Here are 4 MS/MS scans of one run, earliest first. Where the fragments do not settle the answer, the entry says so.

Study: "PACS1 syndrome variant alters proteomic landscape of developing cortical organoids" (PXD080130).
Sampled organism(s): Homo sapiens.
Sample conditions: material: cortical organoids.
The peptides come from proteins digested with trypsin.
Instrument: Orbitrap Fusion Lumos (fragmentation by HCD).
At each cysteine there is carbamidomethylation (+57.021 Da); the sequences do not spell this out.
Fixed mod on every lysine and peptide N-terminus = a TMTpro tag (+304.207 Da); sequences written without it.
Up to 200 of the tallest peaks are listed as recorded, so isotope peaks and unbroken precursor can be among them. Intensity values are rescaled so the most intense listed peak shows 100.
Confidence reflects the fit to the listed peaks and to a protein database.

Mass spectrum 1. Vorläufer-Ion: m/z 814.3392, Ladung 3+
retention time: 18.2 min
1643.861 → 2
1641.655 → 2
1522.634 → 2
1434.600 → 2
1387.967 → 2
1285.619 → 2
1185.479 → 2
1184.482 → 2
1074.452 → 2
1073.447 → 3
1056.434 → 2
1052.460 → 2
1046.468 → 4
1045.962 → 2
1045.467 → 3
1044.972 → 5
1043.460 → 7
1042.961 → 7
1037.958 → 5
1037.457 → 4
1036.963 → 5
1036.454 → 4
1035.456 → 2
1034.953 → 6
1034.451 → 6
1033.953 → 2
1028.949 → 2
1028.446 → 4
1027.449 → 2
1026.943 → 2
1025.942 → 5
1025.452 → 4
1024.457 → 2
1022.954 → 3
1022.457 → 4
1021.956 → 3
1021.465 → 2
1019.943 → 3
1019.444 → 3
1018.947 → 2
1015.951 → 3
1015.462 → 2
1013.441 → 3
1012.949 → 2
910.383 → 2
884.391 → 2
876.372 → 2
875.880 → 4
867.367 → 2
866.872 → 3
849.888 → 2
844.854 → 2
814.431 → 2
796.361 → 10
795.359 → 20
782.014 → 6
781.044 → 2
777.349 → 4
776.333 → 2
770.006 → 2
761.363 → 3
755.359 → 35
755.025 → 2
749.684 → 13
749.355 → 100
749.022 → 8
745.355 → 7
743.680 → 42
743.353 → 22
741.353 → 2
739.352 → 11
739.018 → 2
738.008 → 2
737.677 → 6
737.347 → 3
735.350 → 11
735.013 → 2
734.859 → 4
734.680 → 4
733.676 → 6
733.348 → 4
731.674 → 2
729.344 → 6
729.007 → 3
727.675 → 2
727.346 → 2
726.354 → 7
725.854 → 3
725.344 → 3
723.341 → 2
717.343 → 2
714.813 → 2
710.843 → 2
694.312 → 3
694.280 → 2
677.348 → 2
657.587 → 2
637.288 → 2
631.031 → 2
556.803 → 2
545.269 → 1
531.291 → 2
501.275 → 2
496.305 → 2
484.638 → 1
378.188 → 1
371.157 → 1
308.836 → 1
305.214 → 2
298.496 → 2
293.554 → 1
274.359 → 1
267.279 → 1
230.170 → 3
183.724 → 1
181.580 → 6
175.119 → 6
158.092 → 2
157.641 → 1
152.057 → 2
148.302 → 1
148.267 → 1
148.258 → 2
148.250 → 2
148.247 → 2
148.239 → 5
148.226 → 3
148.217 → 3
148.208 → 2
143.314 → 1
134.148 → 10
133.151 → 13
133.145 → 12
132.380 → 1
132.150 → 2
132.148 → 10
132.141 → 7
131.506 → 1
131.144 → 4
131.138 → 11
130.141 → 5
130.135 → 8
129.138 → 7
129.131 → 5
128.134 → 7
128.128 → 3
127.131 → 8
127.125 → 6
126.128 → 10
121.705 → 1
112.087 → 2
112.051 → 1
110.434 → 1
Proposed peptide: S[Phospho]SSRGGS[Phospho]REYDTGGGSSSSR - 0.25; or S[Phospho]S[Phospho]SRGGSREYDTGGGSSSSR - 0.15; or S[Phospho]SS[Phospho]RGGSREYDTGGGSSSSR - 0.15; or SS[Phospho]SRGGS[Phospho]REYDTGGGSSSSR - 0.10
Neutral mass: 2439.996 Da
Explained peaks, taking the likeliest candidate: 795.359 y9, 133.151 reporter, 133.145 reporter, 131.138 reporter, 796.361 y9 13C, 126.128 reporter, 132.148 reporter, 134.148 reporter, 127.131 reporter, 130.135 reporter, 132.141 reporter, 128.134 reporter, 129.138 reporter, 175.119 y1, 127.125 reporter, 130.141 reporter, 129.131 reporter, 777.349 y9-H2O, 131.144 reporter, 694.312 y8, 128.128 reporter, 1073.447 y11, 158.092 y1-NH3, 1184.482 y12-H2O, 637.288 y7, 1185.479 y12-H2O 13C, 1074.452 y11 13C, 132.150 reporter, 305.214 cleaved tag, 910.383 y10, 112.087 immonium R-NH3

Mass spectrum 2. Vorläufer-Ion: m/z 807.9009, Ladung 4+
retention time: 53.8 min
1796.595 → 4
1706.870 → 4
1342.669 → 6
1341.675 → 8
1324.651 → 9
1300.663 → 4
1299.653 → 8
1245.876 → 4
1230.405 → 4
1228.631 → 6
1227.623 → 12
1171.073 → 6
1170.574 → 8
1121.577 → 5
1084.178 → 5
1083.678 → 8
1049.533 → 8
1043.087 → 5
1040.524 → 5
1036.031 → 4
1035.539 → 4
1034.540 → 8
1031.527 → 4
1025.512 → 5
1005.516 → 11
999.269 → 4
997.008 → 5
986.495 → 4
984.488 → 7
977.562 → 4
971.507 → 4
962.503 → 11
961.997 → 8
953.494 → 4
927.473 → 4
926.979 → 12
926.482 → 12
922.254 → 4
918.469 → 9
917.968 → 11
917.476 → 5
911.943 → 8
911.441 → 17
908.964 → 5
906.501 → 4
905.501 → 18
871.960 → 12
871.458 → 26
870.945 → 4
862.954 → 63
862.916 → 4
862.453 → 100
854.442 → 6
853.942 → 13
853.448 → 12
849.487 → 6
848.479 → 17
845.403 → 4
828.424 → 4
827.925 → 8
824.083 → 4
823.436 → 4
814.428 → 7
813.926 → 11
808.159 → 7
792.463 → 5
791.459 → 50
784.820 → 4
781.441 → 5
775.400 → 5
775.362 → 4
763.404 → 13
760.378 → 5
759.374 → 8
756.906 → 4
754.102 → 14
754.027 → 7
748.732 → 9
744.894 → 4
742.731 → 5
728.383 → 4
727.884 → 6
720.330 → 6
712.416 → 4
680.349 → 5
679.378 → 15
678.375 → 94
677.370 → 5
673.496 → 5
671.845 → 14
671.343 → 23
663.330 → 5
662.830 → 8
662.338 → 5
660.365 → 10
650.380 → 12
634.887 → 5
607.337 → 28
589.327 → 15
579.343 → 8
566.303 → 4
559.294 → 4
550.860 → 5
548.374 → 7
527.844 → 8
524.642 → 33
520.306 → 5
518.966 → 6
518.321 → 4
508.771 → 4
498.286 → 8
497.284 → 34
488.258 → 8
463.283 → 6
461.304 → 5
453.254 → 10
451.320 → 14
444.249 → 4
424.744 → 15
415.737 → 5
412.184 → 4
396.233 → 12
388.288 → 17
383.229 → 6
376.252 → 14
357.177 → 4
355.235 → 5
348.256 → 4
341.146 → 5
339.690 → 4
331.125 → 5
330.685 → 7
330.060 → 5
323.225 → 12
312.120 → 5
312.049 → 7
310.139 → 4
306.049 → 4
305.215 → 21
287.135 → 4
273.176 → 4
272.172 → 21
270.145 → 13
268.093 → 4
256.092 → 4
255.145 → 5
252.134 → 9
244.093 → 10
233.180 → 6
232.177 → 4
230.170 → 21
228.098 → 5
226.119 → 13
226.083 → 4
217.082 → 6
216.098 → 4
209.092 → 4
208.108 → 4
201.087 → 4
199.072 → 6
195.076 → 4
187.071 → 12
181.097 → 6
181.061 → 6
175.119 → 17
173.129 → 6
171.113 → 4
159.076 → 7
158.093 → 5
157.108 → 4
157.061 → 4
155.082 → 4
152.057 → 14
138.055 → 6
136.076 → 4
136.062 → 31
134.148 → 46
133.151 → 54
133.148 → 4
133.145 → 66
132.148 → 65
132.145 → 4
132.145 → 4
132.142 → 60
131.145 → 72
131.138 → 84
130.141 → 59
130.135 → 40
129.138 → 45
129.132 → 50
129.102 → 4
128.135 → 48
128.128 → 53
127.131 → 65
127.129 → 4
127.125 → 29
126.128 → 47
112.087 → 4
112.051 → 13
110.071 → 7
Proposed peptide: ASGSALGGESSAQPTALPQGEHARS[Phospho]PQPR - 0.99
Mods: phosphorylation on S25 | Source protein: Protein GREB1 (GREB1, Q4ZG55) | Residues: 1136-1164 | Neutral mass: 3227.574 Da | Order not shown by the fragments: S11-Q13, T15-L17, P18-S25, P26-Q27
Explained peaks: 862.453 y16-H3PO4^2, 678.375 b5, 131.138 reporter, 131.145 reporter, 133.145 reporter, 127.131 reporter, 132.148 reporter, 862.954 y16-H3PO4^2 13C, 132.142 reporter, 130.141 reporter, 133.151 reporter, 128.128 reporter, 129.132 reporter, 791.459 b6, 128.135 reporter, 126.128 reporter, 134.148 reporter, 129.138 reporter, 130.135 reporter, 497.284 y4, 127.125 reporter, 607.337 b4, 671.343 y12-H3PO4^2, 272.172 y2, 305.215 cleaved tag, 905.501 b8, 175.119 y1, 848.479 b7, 911.441 y16^2, 679.378 b5 13C, 589.327 b4-H2O, 671.845 y12-H3PO4^2 13C, 376.252 b1, 763.404 y14-H3PO4^2, 270.145 internal-PTA, 226.119 internal-QP, 187.071 internal-GE, 650.380 a5, 926.979 y17-H3PO4^2 13C, 926.482 y17-H3PO4^2, 962.503 y18-H3PO4^2 13C, 813.926 y15-H3PO4^2, 1005.516 y19-H3PO4^2, 244.093 internal-GGE, 660.365 b5-H2O, 252.134 internal-PTA-H2O, 911.943 y16^2 13C, 498.286 y4 13C, 1034.540 b9, 961.997 y18-H3PO4^2, 1341.675 y12-H3PO4, 1170.574 y23-H3PO4^2, 579.343 a4, 814.428 y15-H3PO4^2 13C, 110.071 immonium H, 159.076 internal-SA, 720.330 y12^2, 463.283 b2, 1171.073 y23-H3PO4^2 13C, 1342.669 y12-H3PO4 13C, 383.229 internal-PTAL, 727.884 y13-H3PO4^2, 199.072 internal-ES-H2O, 849.487 b7 13C, 217.082 internal-ES, 331.125 internal-GGES, 1121.577 b10, 255.145 y2-NH3, 792.463 b6 13C, 520.306 b3, 158.093 y1-NH3, 132.145 reporter, 566.303 y5-H3PO4, 357.177 internal-LGGE, 171.113 internal-LG, 412.184 internal-PQGE, 133.148 reporter, 906.501 b8 13C, 287.135 internal-SAQ, 862.916 y15^2, 226.083 internal-GGE-H2O, 127.129 reporter, 273.176 y2 13C, 348.256 a1, 112.087 immonium R-NH3, 728.383 y13-H3PO4^2 13C, 775.362 y21^3, 216.098 internal-GSA, 132.145 reporter, 927.473 y17-H3PO4^2 13C2, 157.108 y1-H2O, 1035.539 b9 13C

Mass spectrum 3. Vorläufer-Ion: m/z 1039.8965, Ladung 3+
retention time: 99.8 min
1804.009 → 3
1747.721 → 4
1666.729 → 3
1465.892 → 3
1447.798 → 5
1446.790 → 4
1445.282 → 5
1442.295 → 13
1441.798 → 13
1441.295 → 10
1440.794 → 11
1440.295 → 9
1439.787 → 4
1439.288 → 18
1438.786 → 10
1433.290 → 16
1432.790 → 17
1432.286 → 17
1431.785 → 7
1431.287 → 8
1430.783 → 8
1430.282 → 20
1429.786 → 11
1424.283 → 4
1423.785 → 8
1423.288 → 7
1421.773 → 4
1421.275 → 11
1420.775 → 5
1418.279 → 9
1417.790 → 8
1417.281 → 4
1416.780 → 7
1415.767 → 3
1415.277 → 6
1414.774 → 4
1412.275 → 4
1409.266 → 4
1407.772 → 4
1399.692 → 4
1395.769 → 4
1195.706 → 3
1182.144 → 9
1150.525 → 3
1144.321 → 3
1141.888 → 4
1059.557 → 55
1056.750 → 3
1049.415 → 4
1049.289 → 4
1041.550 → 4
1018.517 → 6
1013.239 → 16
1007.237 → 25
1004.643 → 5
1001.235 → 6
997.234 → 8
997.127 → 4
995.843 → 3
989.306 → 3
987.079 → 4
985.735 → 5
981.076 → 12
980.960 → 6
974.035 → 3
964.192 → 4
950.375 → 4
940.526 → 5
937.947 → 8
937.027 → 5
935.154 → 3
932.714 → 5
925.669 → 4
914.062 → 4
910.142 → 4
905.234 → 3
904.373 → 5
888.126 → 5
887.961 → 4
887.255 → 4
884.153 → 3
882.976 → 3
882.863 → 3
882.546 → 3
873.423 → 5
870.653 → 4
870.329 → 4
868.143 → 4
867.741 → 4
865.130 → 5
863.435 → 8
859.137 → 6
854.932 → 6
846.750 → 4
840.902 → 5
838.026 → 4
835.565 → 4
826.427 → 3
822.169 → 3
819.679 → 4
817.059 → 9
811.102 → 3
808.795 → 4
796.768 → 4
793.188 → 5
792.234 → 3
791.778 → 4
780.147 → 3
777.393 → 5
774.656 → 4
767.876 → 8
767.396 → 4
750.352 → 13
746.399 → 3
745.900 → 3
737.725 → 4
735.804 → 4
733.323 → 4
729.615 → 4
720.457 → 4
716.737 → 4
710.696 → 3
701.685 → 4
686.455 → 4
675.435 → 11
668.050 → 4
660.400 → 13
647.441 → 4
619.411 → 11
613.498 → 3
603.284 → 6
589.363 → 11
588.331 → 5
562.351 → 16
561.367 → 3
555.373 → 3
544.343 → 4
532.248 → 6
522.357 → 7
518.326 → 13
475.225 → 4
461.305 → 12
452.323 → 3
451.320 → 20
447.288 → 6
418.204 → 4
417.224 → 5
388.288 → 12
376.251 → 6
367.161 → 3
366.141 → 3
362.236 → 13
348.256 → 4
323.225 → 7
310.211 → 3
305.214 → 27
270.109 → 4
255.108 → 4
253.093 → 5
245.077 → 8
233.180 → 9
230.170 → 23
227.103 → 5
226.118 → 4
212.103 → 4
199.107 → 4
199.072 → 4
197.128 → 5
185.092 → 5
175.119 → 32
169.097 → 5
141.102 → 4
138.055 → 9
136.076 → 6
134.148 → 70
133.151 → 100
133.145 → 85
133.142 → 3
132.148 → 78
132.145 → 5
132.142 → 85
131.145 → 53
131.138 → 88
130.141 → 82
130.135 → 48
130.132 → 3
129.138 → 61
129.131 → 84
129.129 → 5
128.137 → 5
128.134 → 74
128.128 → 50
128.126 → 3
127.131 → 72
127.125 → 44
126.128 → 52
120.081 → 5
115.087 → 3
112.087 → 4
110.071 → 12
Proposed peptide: GVTIPYRPKPSSS[Phospho]PVIFAGGQDR - 0.90; or GVTIPYRPKPSS[Phospho]SPVIFAGGQDR - 0.05
Mods: phosphorylation on S13 | Source protein: Poly(rC)-binding protein 2 (PCBP2, Q15366) | Residues: 177-199 | Neutral mass: 3116.668 Da | Order not shown by the fragments: P5-S13, P14-V15
Explained peaks, taking the likeliest candidate: 133.151 reporter, 131.138 reporter, 133.145 reporter, 132.142 reporter, 129.131 reporter, 130.141 reporter, 132.148 reporter, 128.134 reporter, 127.131 reporter, 134.148 reporter, 129.138 reporter, 1059.557 y10, 131.145 reporter, 126.128 reporter, 128.128 reporter, 130.135 reporter, 127.125 reporter, 175.119 y1, 305.214 cleaved tag, 1007.237 precursor-H3PO4^3, 562.351 b3, 750.352 y7, 362.236 b1, 981.076 b13-H3PO4^2, 461.305 b2, 675.435 b4, 863.435 y8, 1423.785 b22-H3PO4^2 13C, 1423.288 b22-H3PO4^2, 532.248 y5, 136.076 immonium Y, 1415.277 b21^2 13C, 603.284 y6, 128.137 reporter, 132.145 reporter, 417.224 internal-PYR, 129.129 reporter, 120.081 immonium F, 1424.283 b22-H3PO4^2 13C2, 647.441 a4, 733.323 y7-NH3, 1414.774 b21^2, 1041.550 y10-H2O, 1399.692 y14-H3PO4, 475.225 y4, 544.343 b3-H2O, 112.087 immonium R-NH3, 418.204 y3, 1415.767 b21^2 13C2, 130.132 reporter, 310.211 internal-PVI, 133.142 reporter, 128.126 reporter

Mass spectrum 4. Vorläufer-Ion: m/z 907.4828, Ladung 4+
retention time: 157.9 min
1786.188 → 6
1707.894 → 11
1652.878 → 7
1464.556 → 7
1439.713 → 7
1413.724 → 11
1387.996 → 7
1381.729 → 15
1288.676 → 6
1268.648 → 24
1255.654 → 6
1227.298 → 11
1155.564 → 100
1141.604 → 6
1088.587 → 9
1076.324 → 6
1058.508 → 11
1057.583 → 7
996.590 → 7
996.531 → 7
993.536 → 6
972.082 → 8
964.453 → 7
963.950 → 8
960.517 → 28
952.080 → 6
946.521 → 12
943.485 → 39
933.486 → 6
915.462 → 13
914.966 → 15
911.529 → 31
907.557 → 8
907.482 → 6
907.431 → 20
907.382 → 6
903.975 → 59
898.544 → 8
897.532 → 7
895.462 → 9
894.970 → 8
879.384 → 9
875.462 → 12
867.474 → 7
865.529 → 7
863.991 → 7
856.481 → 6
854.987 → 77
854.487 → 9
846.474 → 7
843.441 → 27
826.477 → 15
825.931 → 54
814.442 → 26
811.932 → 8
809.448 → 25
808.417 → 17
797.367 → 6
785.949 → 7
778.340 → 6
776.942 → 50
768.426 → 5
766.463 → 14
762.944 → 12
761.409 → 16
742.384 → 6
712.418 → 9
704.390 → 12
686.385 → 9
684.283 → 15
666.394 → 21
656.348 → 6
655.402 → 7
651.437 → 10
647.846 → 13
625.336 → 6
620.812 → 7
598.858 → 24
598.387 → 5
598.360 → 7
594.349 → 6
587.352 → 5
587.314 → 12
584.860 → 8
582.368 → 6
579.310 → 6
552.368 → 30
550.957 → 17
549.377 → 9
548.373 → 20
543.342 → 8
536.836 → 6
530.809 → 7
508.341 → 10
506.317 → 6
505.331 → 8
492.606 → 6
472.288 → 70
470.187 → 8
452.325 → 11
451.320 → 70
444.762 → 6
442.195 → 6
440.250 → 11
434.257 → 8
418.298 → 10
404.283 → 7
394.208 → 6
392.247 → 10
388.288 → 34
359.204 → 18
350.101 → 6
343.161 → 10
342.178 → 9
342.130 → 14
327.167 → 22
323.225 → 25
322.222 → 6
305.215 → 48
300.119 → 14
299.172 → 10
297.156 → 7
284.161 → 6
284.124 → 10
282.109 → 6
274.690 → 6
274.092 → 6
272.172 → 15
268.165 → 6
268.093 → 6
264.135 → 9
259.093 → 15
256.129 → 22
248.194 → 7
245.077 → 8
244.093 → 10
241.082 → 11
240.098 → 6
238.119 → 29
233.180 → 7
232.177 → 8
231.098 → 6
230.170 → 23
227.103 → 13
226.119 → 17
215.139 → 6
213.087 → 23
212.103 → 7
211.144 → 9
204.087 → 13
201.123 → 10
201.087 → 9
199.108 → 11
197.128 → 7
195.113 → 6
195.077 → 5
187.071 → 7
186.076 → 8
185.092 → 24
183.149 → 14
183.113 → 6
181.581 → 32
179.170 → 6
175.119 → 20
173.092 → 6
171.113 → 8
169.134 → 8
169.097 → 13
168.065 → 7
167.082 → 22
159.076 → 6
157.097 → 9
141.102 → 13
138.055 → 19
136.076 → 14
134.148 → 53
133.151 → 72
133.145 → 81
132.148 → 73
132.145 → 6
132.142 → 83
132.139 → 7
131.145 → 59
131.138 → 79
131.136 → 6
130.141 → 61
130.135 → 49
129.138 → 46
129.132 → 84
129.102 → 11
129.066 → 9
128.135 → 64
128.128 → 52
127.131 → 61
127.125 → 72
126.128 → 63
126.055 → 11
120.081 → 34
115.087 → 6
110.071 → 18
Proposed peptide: RPLSAS[Phospho]LGQLNEVGLPSAAILPDEGAVDLPSR - 0.65; or RPLS[Phospho]ASLGQLNEVGLPSAAILPDEGAVDLPSR - 0.30
Source protein: Roquin-1 (RC3H1, Q5TC82) | Residues: 457-488 | Neutral mass: 3625.902 Da
Explained peaks, taking the likeliest candidate: 1155.564 y11, 129.132 reporter, 132.142 reporter, 133.145 reporter, 131.138 reporter, 854.987 b14-H3PO4^2, 132.148 reporter, 133.151 reporter, 127.125 reporter, 472.288 y4, 128.135 reporter, 126.128 reporter, 130.141 reporter, 127.131 reporter, 131.145 reporter, 903.975 b14^2, 825.931 b12^2, 134.148 reporter, 128.128 reporter, 776.942 b12-H3PO4^2, 130.135 reporter, 305.215 cleaved tag, 129.138 reporter, 943.485 y9, 911.529 b15-H3PO4^2, 238.119 internal-PSA-H2O, 960.517 b15^2, 814.442 y8, 1268.648 y12, 185.092 internal-PS, 598.858 b9-H3PO4^2, 213.087 internal-PD, 256.129 internal-PSA, 327.167 internal-PSAA, 167.082 internal-PS-H2O, 175.119 y1, 359.204 y3, 761.409 b11^2, 826.477 b13-H3PO4^2, 1381.729 y13, 342.130 internal-PDE, 183.149 internal-PL-CO, 647.846 b9^2, 587.314 y5, 875.462 b13^2, 704.390 b10^2, 1707.894 y17, 129.102 internal-VG-CO, 1058.508 y10, 440.250 internal-PSAAI, 244.093 internal-NE, 201.123 internal-LS, 343.161 internal-NEV, 299.172 internal-LGQ, 211.144 internal-PL, 342.178 y3-NH3, 712.418 b11-H3PO4^2, 686.385 y6, 129.066 internal-GA, 157.097 internal-VG, 470.187 internal-PDEGA, 898.544 b6-H3PO4, 245.077 internal-DE, 171.113 internal-LG, 894.970 b14-H2O^2, 187.071 internal-EG, 655.402 b10-H3PO4^2, 132.139 reporter, 132.145 reporter, 159.076 internal-SA, 131.136 reporter, 506.317 b7-H3PO4^2, 907.482 precursor^4, 268.165 internal-GLP, 183.113 internal-LS-H2O